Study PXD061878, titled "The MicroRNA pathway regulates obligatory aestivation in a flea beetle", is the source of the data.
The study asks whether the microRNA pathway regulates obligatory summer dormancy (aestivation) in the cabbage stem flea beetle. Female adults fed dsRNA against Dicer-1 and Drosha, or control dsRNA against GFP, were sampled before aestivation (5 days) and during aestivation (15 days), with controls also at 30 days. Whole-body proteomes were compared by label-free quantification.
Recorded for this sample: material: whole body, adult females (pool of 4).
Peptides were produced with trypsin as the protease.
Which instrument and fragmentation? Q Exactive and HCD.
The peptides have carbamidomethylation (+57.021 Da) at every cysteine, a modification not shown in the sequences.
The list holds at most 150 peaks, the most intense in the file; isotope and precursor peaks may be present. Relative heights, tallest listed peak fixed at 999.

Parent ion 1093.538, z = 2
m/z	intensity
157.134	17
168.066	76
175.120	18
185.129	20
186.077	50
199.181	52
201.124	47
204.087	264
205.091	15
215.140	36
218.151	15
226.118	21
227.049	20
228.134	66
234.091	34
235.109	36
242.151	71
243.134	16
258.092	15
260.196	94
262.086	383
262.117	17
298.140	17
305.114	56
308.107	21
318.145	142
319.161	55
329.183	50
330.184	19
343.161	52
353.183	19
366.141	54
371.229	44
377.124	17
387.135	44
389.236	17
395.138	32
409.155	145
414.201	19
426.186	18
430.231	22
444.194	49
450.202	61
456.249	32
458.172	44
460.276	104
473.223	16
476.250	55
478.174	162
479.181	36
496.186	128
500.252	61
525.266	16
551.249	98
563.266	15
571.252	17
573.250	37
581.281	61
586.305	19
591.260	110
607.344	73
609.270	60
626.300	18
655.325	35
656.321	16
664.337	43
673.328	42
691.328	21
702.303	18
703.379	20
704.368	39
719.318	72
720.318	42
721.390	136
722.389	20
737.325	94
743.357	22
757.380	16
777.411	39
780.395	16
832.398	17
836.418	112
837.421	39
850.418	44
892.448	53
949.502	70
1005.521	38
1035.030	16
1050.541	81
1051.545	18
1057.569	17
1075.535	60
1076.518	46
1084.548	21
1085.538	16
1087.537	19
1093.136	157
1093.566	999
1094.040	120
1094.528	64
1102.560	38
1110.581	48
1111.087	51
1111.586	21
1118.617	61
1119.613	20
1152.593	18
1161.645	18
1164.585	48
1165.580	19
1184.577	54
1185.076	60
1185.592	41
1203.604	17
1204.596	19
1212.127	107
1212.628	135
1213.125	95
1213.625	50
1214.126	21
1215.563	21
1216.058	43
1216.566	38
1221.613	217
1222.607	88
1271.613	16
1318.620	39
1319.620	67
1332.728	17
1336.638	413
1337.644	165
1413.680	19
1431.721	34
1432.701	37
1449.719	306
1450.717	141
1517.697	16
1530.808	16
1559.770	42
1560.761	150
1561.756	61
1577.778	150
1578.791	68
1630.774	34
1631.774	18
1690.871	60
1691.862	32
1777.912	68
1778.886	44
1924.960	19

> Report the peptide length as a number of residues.
19 residues in total.

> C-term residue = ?
Lysine, written K.

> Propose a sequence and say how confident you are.
TCFSLQIDGNTLDNFAELK
Confidence: 90%
Next best: none

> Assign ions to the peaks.
201.12 [SL internal], 215.14 [TL internal], 234.09 [a2], 235.11 [FS internal], 242.15 [LQ internal], 243.13 [EL internal], 260.20 [y2], 262.09 [b2], 262.12 [NF internal], 308.11 [CF internal], 329.18 [SLQ internal], 330.18 [SLQ internal+i], 343.16 [LDN internal], 371.23 [y3-H2O], 389.24 [y3], 395.14 [CFS internal], 409.16 [b3], 414.20 [QIDG internal], 460.28 [y4], 476.25 [FSLQ internal], 478.17 [b4-H2O], 479.18 [b4-H2O+i], 496.19 [b4], 591.26 [b5-H2O], 607.34 [y5], 609.27 [b5], 703.38 [y6-H2O], 704.37 [y6-NH3], 719.32 [b6-H2O], 720.32 [b6-H2O+i], 721.39 [y6], 722.39 [y6+i], 737.33 [b6], 780.40 [y14-H2O²⁺], 832.40 [b7-H2O], 836.42 [y7], 837.42 [y7+i], 850.42 [b7], 949.50 [y8], 1050.54 [y9], 1051.55 [y9+i], 1164.59 [y10], 1165.58 [y10+i], 1203.60 [y11-H2O], 1204.60 [y11-NH3], 1221.61 [y11], 1222.61 [y11+i], 1318.62 [y12-H2O], 1319.62 [y12-NH3], 1336.64 [y12], 1337.64 [y12+i], 1431.72 [y13-H2O], 1432.70 [y13-NH3], 1449.72 [y13], 1450.72 [y13+i], 1559.77 [y14-H2O], 1560.76 [y14-NH3], 1561.76 [y14-NH3+i], 1577.78 [y14], 1578.79 [y14+i], 1690.87 [y15], 1691.86 [y15+i], 1777.91 [y16], 1924.96 [y17]

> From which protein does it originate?
Clu domain-containing protein (PSYICH_LOCUS353, A0A9P0CC40), residues 114 to 132.

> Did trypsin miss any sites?
Zero.

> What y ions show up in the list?
y2, y3, y4, y5, y6, y7, y8, y9, y10, y11, y12, y13, y14, y15, y16 and y17.

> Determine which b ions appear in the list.
b2, b3, b4, b5, b6 and b7.